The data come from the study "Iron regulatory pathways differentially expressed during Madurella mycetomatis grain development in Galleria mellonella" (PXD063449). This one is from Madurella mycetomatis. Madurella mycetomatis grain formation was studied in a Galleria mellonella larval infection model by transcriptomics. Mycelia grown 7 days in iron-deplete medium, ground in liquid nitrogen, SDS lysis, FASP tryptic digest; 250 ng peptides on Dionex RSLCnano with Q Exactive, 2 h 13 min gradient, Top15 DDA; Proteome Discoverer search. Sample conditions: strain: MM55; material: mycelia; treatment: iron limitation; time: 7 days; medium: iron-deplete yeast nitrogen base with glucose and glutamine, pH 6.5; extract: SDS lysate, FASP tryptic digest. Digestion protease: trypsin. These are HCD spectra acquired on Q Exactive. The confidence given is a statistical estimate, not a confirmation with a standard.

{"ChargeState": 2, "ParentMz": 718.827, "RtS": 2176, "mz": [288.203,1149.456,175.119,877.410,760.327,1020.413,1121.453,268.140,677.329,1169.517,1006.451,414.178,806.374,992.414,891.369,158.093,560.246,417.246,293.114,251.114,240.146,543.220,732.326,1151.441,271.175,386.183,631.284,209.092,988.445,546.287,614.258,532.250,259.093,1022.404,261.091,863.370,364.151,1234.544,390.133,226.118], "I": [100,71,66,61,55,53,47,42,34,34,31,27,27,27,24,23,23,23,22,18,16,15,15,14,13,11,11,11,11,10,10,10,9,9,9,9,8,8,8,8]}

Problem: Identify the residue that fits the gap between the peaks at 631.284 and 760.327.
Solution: The interval measures 129.043 and matches glutamate (E), residue mass 129.043.

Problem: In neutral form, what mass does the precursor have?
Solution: 1435.639 Da, which is the difference m/z − 1.00728 multiplied by 2.

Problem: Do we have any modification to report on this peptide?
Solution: Yes. Mods: cyclisation to pyroglutamate on the N-terminus.

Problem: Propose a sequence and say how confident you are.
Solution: [-17.0265]-QRYEAEMEEIR, probability 99%

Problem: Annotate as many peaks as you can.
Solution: 175.12 is y1, 288.20 is y2, 417.25 is y3, 546.29 is y4, 677.33 is y5, 806.37 is y6, 877.41 is y7, 1006.45 is y8, 1169.52 is y9, 268.14 is b2, 560.25 is b4, 631.28 is b5, 760.33 is b6, 891.37 is b7, 1020.41 is b8, 1149.46 is b9, 158.09 is y1-NH3, 271.18 is y2-NH3, 988.45 is y8-H2O, 251.11 is b2-NH3, 414.18 is b3-NH3, 543.22 is b4-NH3, 614.26 is b5-NH3, 240.15 is a2, 532.25 is a4, 863.37 is a7, 992.41 is a8, 1121.45 is a9, 259.09 is int(EE), 261.09 is int(EM), 293.11 is int(YE), 364.15 is int(YEA), 390.13 is int(EME)

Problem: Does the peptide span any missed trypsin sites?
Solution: The peptide has 1, after R2.